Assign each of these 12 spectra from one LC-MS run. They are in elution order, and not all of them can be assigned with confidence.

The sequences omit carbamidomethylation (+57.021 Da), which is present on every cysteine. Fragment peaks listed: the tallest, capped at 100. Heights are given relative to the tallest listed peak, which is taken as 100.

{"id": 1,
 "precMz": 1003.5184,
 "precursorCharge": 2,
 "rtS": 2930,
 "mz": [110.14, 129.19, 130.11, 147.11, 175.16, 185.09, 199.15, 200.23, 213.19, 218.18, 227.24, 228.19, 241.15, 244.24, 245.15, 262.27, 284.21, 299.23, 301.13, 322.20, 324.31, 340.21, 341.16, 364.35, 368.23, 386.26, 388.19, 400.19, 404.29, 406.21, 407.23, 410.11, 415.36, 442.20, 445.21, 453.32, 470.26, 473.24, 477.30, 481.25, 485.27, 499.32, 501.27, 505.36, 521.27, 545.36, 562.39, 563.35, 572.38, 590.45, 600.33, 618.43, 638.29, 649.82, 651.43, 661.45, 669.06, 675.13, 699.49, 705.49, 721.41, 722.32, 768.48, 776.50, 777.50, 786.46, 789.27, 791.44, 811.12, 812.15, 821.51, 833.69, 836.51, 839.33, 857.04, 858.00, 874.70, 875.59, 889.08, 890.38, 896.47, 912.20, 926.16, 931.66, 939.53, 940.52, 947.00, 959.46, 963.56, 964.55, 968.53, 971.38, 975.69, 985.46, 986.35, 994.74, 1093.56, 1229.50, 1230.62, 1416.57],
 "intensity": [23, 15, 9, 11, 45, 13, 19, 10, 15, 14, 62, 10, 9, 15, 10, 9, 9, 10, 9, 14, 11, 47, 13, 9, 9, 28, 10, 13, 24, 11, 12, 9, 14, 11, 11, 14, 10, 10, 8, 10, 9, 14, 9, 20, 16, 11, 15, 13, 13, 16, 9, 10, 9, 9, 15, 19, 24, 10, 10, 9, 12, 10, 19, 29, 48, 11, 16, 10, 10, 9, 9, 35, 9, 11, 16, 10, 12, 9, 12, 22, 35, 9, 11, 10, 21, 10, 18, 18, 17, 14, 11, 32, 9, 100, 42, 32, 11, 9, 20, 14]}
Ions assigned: 175.16 is y1 | 563.35 is y5 | 721.41 is y7 | 836.51 is y8 | 964.55 is y9 | 1093.56 is y10 | 1230.62 is y11 | 1416.57 is y13 | 777.50 is y14^2+ | 833.69 is y15^2+ | 947.00 is y17^2+ | 227.24 is b2 | 340.21 is b3 | 453.32 is b4 | 590.45 is b5 | 661.45 is b6 | 776.50 is b7 | 545.36 is y5-18 | 322.20 is b3-18 | 572.38 is b5-18 | 199.15 is a2 | 562.39 is a5 | 994.74 is precursor-18^2+ | 110.14 is immonium H
Possible identities:
* ILILHADHEQN[Deamidated]ASTSTVR (90%)
* ILILHADHEQ[Deamidated]NASTSTVR (5%)
Formula: C85H140N26O30

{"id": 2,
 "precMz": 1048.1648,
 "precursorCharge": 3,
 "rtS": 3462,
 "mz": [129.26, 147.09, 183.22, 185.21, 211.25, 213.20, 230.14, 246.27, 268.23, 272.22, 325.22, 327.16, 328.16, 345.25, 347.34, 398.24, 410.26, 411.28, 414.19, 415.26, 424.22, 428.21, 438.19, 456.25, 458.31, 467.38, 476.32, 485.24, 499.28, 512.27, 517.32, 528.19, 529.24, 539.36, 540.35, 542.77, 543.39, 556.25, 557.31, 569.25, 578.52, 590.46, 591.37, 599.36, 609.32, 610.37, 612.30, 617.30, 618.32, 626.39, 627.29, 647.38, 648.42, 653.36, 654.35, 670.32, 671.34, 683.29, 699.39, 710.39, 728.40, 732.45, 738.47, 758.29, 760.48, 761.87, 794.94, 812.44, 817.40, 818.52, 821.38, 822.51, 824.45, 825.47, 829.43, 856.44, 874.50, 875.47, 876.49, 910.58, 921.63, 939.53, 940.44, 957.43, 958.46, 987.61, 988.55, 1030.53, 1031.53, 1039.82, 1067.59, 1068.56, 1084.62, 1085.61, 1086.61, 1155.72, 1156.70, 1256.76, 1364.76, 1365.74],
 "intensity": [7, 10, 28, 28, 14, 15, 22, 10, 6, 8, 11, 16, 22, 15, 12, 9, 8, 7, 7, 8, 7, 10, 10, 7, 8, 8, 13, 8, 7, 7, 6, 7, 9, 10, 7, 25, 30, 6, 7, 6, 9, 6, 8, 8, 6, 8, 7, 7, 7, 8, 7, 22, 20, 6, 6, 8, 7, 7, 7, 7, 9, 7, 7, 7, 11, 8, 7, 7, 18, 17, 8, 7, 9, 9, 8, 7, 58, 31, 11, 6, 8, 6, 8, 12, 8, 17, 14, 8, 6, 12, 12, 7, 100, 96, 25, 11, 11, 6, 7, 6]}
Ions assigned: 147.09 is y1 | 246.27 is y2 | 347.34 is y3 | 476.32 is y4 | 590.46 is y5 | 647.38 is y6 | 760.48 is y7 | 817.40 is y8 | 874.50 is y9 | 987.61 is y10 | 1084.62 is y11 | 1155.72 is y12 | 578.52 is y12^2+ | 1256.76 is y13 | 1364.76 is y26^2+ | 213.20 is b2 | 328.16 is b3 | 415.26 is b4 | 529.24 is b5 | 758.29 is b7 | 829.43 is b8 | 957.43 is b9 | 458.31 is y4-18 | 512.27 is b5-17 | 626.39 is b6-18 | 812.44 is b8-17 | 939.53 is b9-18 | 940.44 is b9-17 | 185.21 is a2 | 1067.59 is y11-17 or b10-18 | 875.47 is y9 iso1 | 958.46 is b9 iso1
Possible identities:
* IVDSNN[Deamidated]NAQQNNTQTQDTAPLGGLGNETVK (55%)
* IVDSNNN[Deamidated]AQQNNTQTQDTAPLGGLGNETVK (25%)
* IVDSN[Deamidated]NNAQQNNTQTQDTAPLGGLGNETVK (20%)
Taxon: Salmonella phage

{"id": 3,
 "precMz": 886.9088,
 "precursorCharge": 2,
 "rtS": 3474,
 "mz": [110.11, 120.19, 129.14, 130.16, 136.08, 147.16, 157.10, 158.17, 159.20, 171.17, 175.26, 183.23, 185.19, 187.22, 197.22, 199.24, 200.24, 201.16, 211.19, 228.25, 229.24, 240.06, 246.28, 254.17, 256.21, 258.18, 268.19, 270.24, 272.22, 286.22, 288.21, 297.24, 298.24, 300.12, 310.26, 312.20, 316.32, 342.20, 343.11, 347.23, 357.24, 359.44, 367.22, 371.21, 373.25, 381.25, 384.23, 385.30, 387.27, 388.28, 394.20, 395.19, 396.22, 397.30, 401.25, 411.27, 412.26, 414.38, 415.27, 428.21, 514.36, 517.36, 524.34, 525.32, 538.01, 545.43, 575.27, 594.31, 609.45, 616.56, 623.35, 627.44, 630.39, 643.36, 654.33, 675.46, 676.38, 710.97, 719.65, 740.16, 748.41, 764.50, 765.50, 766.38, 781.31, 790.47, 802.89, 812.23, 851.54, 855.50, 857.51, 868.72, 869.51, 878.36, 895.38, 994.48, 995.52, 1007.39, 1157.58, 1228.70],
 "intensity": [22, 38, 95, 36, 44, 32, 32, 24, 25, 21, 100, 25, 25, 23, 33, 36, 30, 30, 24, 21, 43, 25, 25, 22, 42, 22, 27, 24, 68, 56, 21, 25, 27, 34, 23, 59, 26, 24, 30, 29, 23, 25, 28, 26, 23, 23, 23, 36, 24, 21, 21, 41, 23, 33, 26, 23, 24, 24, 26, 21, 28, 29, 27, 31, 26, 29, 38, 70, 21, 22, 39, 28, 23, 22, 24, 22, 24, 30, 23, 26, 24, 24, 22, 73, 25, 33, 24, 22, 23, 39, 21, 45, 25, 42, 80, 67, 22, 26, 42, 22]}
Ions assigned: 175.26 is y1 | 246.28 is y2 | 594.31 is y5 | 766.38 is y7 | 895.38 is y8 | 994.48 is y9 | 1157.58 is y10 | 1228.70 is y11 | 157.10 is b2 | 256.21 is b3 | 385.30 is b4 | 1007.39 is b9 | 748.41 is y7-18 | 367.22 is b4-18 | 129.14 is a2 | 228.25 is a3 | 357.24 is a4 | 517.36 is a5 | 136.08 is immonium Y | 995.52 is y9 iso1
Possible identities:
* GVVECAYVEGDGQYAR (90%)
Formula: C75H113N21O27S

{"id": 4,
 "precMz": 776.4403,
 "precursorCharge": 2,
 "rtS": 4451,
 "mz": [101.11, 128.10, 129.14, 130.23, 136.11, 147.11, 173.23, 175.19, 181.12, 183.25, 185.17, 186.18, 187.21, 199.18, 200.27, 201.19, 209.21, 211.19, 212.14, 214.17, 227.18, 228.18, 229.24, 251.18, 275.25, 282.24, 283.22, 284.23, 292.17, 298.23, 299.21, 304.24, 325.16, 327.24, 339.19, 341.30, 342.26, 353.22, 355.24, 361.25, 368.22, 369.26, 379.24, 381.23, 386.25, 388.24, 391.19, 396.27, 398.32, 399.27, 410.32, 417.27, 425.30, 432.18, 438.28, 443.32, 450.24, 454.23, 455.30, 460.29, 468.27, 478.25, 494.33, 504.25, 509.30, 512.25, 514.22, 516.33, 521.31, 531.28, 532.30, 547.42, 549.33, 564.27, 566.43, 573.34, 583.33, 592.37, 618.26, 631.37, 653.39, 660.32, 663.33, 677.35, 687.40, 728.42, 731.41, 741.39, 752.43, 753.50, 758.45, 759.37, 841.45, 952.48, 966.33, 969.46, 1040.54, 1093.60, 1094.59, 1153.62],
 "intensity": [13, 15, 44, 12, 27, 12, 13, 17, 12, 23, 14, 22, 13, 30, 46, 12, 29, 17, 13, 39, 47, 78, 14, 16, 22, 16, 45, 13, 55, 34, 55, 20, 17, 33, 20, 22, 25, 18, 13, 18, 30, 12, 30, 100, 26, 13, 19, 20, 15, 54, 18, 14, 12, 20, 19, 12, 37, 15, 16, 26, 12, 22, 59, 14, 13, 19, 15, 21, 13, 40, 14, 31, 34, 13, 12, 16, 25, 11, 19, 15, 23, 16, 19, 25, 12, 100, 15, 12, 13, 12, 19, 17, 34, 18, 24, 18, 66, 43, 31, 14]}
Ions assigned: 147.11 is y1 | 275.25 is y3 | 388.24 is y4 | 516.33 is y5 | 631.37 is y6 | 728.42 is y7 | 841.45 is y8 | 969.46 is y9 | 1040.54 is y10 | 1153.62 is y11 | 227.18 is b2 | 298.23 is b3 | 399.27 is b4 | 512.25 is b5 | 583.33 is b6 | 129.14 is y1-18 | 209.21 is b2-18 | 381.23 is b4-18 | 494.33 is b5-18 | 128.10 is a1 | 199.18 is a2
Possible identities:
* [Acetyl]-LAATIAQLPDQIGAK (80%)

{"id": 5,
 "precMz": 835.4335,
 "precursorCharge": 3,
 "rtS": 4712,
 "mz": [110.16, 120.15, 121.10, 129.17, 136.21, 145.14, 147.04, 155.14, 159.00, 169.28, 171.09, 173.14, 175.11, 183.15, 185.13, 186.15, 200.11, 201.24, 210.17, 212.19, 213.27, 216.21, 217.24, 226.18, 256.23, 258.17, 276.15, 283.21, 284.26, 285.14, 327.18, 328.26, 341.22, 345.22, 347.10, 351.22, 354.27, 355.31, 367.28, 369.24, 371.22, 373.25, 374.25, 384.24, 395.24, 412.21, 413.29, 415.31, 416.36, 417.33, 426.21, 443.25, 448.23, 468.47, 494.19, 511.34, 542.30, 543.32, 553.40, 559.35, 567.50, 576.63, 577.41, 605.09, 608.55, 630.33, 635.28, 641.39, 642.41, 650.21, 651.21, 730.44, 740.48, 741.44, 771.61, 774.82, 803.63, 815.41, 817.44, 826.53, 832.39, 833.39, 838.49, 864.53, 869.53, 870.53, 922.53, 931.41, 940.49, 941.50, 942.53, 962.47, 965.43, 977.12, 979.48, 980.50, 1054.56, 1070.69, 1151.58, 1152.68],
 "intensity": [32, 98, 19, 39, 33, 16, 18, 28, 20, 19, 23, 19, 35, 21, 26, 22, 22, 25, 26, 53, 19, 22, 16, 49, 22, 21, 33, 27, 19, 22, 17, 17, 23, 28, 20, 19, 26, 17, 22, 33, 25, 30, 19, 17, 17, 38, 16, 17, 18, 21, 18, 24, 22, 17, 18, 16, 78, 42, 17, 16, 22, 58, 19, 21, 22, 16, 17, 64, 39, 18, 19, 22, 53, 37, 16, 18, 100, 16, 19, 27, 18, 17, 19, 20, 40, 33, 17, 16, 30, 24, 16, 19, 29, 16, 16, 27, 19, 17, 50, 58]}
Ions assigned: 175.11 is y1 | 371.22 is y3 | 542.30 is y5 | 641.39 is y6 | 740.48 is y7 | 869.53 is y8 | 940.49 is y9 | 1054.56 is y10 | 1151.58 is y11 | 185.13 is b2 | 832.39 is b8 | 979.48 is b9 | 817.44 is b16^2+ | 931.41 is b18^2+ | 369.24 is b4-18 | 815.41 is b8-17 | 962.47 is b9-17 | 258.17 is a3 | 922.53 is y9-18 or b18-18^2+ | 120.15 is immonium F
Possible identities:
* IATTVM[Oxidation]QAFPGAFPNAEVVGNPVR via the M+2 peak (99%)
Formula: C112H176N30O33S

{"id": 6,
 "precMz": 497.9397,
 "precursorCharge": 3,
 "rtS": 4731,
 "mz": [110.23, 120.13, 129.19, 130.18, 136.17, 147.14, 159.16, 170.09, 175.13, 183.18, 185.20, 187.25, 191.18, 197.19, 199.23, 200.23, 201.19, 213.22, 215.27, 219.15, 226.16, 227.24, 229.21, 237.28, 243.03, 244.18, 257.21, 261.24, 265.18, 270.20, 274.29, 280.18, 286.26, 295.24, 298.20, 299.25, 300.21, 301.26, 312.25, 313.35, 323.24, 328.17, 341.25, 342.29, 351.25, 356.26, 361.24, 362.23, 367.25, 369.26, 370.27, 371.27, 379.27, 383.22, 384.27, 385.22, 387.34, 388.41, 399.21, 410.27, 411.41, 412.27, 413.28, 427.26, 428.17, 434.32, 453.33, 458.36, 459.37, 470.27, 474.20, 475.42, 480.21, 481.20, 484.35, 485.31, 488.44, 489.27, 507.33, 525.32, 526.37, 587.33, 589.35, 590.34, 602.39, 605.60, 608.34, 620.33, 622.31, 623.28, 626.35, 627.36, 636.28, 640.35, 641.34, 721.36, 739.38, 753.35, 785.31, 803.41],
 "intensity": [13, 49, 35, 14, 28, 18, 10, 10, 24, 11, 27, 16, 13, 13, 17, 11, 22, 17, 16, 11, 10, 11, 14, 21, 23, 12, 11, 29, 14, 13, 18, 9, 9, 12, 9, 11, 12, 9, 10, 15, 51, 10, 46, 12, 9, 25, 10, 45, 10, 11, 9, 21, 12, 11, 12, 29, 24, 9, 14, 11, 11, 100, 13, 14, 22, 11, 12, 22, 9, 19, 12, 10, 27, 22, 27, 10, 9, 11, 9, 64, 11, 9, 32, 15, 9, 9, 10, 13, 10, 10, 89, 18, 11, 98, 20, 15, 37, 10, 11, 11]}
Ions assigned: 147.14 is y1 | 261.24 is y2 | 362.23 is y3 | 626.35 is y5 | 739.38 is y6 | 213.22 is b2 | 341.25 is b3 | 412.27 is b4 | 753.35 is b7 | 129.19 is y1-18 | 323.24 is b3-18 | 185.20 is a2 | 484.35 is y8^2+ or b9^2+ | 507.33 is b5-18 or y4-18 | 525.32 is y4 or b5 | 640.35 is b6 or y11^2+ | 136.17 is immonium Y | 413.28 is b4 iso1 | 627.36 is y5 iso1
Possible identities:
* [Delta:H(2)C(2)]-VSQALDILTYTNK (90%)

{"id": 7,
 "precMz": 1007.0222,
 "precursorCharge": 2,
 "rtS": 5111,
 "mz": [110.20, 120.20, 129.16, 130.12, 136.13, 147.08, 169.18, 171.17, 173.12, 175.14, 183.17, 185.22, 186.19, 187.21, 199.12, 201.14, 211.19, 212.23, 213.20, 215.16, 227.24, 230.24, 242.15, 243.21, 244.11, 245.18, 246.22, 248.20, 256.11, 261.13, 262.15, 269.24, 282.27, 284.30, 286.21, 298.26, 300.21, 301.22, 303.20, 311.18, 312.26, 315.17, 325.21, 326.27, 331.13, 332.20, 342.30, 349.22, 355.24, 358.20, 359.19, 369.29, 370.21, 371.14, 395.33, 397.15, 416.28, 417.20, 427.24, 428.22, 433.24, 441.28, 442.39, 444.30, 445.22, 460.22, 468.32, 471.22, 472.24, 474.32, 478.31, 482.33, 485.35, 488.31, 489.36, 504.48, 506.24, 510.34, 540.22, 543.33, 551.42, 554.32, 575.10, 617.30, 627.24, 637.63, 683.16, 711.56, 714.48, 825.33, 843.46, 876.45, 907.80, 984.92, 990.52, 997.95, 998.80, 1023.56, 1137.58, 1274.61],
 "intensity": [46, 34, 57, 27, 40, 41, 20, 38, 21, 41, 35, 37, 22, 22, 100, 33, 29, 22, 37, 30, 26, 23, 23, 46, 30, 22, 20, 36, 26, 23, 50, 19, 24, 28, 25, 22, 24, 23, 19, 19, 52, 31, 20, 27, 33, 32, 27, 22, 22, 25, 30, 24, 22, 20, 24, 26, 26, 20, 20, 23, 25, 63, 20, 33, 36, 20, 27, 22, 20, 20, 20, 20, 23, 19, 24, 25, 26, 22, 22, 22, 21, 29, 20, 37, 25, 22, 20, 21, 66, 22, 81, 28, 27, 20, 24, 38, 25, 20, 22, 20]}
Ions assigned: 147.08 is y1 | 248.20 is y2 | 433.24 is y4 | 617.30 is y6 | 843.46 is y8 | 990.52 is y9 | 1137.58 is y10 | 1274.61 is y11 | 199.12 is b2 | 312.26 is b3 | 441.28 is b4 | 554.32 is b5 | 876.45 is b8 | 1023.56 is b9 | 129.16 is y1-18 | 358.20 is y3-18 | 171.17 is a2 | 284.30 is a3 | 997.95 is precursor-18^2+ | 110.20 is immonium H | 120.20 is immonium F | 442.39 is b4 iso1
Possible identities:
* [Delta:H(2)C(2)]-TALELNAHFFPELAGQTK (90%)

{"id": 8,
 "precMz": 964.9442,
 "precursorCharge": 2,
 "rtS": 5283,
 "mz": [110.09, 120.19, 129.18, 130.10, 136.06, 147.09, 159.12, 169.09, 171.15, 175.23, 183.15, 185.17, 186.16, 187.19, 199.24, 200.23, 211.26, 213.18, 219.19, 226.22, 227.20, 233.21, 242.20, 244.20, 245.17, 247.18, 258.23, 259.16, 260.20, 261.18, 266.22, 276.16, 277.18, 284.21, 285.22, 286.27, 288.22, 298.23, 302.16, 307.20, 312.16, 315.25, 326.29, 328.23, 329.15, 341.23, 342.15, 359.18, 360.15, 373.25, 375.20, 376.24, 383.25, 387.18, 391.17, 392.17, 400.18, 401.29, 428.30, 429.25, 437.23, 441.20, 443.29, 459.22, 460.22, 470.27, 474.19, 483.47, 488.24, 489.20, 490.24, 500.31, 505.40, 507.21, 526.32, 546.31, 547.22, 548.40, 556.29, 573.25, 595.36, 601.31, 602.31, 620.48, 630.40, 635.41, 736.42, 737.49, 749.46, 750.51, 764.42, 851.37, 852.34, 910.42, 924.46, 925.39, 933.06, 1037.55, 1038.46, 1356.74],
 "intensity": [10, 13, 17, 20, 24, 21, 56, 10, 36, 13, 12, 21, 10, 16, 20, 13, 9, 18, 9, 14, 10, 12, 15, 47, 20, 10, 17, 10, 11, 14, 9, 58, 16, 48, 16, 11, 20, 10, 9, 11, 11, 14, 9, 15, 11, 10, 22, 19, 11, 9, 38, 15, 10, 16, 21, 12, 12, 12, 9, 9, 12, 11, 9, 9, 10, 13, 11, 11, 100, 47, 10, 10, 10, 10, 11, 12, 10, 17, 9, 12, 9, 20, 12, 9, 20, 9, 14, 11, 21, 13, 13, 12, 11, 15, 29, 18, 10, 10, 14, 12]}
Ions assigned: 147.09 is y1 | 276.16 is y2 | 391.17 is y3 | 488.24 is y4 | 601.31 is y5 | 764.42 is y6 | 924.46 is y7 | 1037.55 is y8 | 199.24 is b2 | 500.31 is b4 | 130.10 is y1-17 | 470.27 is y4-18 | 171.15 is a2 | 120.19 is immonium F | 136.06 is immonium Y | 159.12 is immonium W | 925.39 is y7 iso1
Possible identities:
* VVWDDEFICYLPDEK via the M+1 peak (99%)
Formula: C89H126N18O28S
Taxon: Salmonella phage

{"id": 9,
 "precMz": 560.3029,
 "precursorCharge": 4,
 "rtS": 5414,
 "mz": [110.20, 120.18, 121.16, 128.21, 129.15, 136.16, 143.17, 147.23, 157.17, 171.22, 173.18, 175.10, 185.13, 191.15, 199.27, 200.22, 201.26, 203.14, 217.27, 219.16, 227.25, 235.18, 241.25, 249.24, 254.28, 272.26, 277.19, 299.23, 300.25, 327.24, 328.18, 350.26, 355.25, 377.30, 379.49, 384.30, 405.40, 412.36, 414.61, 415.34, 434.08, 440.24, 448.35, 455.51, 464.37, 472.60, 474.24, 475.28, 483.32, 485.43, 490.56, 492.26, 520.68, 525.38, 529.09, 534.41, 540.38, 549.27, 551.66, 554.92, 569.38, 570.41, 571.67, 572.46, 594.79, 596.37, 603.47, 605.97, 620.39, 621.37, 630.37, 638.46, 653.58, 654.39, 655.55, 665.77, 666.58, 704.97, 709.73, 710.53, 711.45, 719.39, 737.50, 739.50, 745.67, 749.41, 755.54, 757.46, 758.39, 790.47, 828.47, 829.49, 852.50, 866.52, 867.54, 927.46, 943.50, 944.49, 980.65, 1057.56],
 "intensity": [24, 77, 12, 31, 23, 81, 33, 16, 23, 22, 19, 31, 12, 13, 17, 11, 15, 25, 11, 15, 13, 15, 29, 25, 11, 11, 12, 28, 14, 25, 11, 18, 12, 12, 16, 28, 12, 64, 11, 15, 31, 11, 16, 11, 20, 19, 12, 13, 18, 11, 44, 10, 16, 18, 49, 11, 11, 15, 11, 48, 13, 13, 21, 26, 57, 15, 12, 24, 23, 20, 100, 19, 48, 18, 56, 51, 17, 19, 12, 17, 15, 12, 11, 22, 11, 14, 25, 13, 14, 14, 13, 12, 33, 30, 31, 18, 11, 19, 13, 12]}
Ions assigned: no ion series assigned
Possible identities: none found

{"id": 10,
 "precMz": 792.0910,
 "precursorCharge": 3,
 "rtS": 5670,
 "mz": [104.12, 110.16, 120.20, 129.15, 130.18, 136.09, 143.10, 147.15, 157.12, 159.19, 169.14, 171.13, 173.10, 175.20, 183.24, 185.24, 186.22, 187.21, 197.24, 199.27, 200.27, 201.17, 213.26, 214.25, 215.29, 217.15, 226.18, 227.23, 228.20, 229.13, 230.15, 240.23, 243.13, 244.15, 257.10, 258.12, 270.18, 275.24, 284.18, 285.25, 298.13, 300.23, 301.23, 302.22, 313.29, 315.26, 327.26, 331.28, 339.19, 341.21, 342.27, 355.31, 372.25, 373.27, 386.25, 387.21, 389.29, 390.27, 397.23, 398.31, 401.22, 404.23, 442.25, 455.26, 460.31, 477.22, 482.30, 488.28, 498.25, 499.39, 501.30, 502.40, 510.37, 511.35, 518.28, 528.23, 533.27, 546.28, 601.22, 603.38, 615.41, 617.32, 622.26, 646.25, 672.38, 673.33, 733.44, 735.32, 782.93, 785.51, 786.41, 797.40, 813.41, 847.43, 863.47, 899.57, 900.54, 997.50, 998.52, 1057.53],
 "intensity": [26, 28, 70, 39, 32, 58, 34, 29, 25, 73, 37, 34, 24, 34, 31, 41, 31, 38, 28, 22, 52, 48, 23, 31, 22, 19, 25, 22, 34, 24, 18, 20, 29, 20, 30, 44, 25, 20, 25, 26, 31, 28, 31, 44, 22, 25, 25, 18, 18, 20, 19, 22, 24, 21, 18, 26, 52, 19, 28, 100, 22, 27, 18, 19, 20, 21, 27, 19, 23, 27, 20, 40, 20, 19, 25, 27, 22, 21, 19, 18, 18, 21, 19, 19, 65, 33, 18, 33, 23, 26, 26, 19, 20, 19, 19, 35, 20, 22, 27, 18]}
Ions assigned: 147.15 is y1 | 275.24 is y2 | 389.29 is y3 | 502.40 is y4 | 615.41 is y5 | 672.38 is y6 | 785.51 is y7 | 899.57 is y8 | 998.52 is y9 | 171.13 is b2 | 302.22 is b3 | 401.22 is b4 | 488.28 is b5 | 129.15 is y1-18 | 372.25 is y3-17 | 284.18 is b3-18 | 617.32 is b6-18 | 143.10 is a2 | 460.31 is a5 | 104.12 is immonium M | 120.20 is immonium F | 390.27 is y3 iso1 | 673.33 is y6 iso1 | 900.54 is y8 iso1
Possible identities:
* GLMVSFGNASGPVTGVNLGILNQK via the M+1 peak (98%)
Formula: C104H173N29O32S

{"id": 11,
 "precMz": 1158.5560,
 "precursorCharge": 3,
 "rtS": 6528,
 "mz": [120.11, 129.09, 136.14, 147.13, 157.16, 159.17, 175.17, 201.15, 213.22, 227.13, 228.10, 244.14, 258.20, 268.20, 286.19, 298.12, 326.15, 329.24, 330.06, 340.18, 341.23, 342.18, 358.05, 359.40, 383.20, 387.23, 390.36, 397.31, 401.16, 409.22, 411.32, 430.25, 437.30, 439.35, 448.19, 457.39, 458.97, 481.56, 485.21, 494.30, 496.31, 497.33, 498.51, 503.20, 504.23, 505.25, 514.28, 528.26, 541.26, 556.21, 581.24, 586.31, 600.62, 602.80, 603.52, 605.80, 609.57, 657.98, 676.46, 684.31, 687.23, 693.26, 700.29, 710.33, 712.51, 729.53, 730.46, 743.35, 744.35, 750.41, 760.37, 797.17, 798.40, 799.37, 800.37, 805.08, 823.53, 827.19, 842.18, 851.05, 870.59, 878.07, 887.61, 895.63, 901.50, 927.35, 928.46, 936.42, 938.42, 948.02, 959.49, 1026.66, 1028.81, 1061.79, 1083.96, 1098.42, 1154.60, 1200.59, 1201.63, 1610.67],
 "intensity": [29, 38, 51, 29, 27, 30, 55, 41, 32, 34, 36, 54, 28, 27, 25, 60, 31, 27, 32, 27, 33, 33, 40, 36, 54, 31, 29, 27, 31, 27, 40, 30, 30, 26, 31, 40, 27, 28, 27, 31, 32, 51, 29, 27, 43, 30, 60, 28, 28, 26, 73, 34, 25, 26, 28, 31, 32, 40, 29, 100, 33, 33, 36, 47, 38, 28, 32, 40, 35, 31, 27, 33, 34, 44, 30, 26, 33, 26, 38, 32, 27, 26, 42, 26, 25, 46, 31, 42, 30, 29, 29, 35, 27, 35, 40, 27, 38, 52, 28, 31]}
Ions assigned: 175.17 is y1 | 227.13 is y3^2+ | 581.24 is y4 | 710.33 is y5 | 936.42 is y7 | 1200.59 is y9 | 1610.67 is y13 | 887.61 is y14^2+ | 514.28 is b4 | 286.19 is b5^2+ | 684.31 is b6 | 799.37 is b7 | 927.35 is b8 | 1154.60 is b10 | 657.98 is b11^2+ | 851.05 is b15^2+ | 157.16 is y1-18 | 129.09 is a1 | 136.14 is immonium Y | 928.46 is b8 iso1 | 1201.63 is y9 iso1
Possible identities:
* RIEDGIN[Deamidated]QVQCSVAEYPEAITYLLEQYDR (80%)
* RIEDGINQ[Deamidated]VQCSVAEYPEAITYLLEQYDR (20%)

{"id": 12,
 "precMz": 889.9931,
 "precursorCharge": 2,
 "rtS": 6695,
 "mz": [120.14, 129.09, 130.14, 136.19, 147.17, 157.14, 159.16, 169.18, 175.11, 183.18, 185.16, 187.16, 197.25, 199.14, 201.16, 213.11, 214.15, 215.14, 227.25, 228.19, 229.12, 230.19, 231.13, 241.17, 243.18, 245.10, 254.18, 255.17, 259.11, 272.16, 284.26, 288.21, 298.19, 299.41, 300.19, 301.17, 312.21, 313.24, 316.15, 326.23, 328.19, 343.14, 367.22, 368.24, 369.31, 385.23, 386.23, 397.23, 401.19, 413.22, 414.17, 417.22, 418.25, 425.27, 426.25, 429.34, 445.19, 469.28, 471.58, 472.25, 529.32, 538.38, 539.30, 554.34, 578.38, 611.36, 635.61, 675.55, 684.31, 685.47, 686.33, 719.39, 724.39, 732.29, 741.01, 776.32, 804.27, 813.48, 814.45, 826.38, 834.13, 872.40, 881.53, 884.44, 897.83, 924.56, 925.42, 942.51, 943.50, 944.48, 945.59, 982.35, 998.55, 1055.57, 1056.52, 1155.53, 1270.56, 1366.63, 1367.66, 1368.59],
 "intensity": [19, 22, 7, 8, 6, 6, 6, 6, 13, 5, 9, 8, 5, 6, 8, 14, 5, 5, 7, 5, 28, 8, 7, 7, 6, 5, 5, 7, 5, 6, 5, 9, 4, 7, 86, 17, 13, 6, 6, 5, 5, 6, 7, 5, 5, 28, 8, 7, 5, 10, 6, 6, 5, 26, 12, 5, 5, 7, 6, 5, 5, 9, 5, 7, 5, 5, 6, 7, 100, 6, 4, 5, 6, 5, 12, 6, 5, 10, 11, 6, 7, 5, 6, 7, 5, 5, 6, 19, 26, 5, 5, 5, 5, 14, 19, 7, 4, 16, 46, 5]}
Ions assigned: 175.11 is y1 | 288.21 is y2 | 425.27 is y3 | 538.38 is y4 | 685.47 is y5 | 813.48 is y6 | 942.51 is y7 | 1055.57 is y8 | 1366.63 is y11 | 684.31 is y11^2+ | 229.12 is b2 | 300.19 is b3 | 413.22 is b4 | 724.39 is b7 | 157.14 is y1-18 | 924.56 is y7-18 | 201.16 is a2 | 272.16 is a3 | 385.23 is a4 | 120.14 is immonium F
Possible identities:
* LN[Deamidated]ALPDVLEQFIHLR (65%)
* LNALPDVLEQ[Deamidated]FIHLR (20%)

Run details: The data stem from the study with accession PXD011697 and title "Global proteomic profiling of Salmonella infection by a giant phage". Biological source: Salmonella phage SPN3US. The sample: material: cells; medium: M9CA medium with glucose. Enzyme used for proteolysis: trypsin. These spectra were measured on Orbitrap Fusion Lumos. MS2 resolution: low (0.5 m/z tolerance).